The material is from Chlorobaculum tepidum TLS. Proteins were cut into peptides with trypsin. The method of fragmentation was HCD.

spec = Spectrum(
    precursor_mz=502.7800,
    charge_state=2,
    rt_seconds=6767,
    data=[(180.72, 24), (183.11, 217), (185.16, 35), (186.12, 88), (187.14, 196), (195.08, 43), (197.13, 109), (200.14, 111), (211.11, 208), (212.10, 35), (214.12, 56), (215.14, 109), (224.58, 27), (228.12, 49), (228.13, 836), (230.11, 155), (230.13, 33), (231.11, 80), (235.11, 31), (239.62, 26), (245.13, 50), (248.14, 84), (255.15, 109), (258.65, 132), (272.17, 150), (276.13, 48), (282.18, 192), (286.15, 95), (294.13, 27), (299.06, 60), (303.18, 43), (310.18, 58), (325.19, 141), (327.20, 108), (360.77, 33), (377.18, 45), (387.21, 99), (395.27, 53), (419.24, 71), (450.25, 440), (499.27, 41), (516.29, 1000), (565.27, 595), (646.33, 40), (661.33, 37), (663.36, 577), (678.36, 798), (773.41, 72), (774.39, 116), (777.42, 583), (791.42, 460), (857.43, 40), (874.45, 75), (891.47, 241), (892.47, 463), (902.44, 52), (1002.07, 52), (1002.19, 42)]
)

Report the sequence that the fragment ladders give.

The precursor ion at m/z 502.7800 carries charge 2+, so its neutral mass is 1003.545 Da.

y ladder as read from the C-terminus, with water plus a proton (19.018) as the base:
y2 303.18: +284.16 = a gap that fits Q + R (order open)
y3 450.25: +147.07 = F
y4 565.27: +115.02 = D
y5 678.36: +113.09 = L/I
y6 777.42: +99.06 = V
y7 891.47: +114.05 = N
Gap from the last y ion to MH+: 113.08 = L/I

b ions: N-terminus first, starting mass one proton (1.007):
b2 228.13: +227.12 = a gap that fits A + R, or L/I + N, or Q + V (order open)
b3 327.20: +99.07 = V

These steps get as far as LNVLDF{284.16}, leaving the gaps open. L = Leu or Ile.

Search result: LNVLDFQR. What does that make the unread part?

QR weighs 284.160, for the gap of 284.16.
Whole peptide: calculated 1003.545 Da, measured 1003.545.

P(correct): 0.99
Marked peaks: y2+ (303.18); y3+ (450.25); y4+ (565.27); y5+ (678.36); y6+ (777.42); y7+ (891.47); b2+ (228.13); b3+ (327.20); y2-NH3+ (286.15); y5-NH3+ (661.33); y7-NH3+ (874.45); b2-NH3+ (211.11); b3-NH3+ (310.18); a2+ (200.14); NV-CO internal (186.12); NV internal (214.12); FQ-CO internal (248.14); FQ internal (276.13)
Likely co-fragmented peptide: ITQFPFPR (2+, m/z 503.28): b2+ (215.14); y2+ (272.17); y3+ (419.24); y4+ (516.29); y5+ (663.36); y6+ (791.42); y7+ (892.47)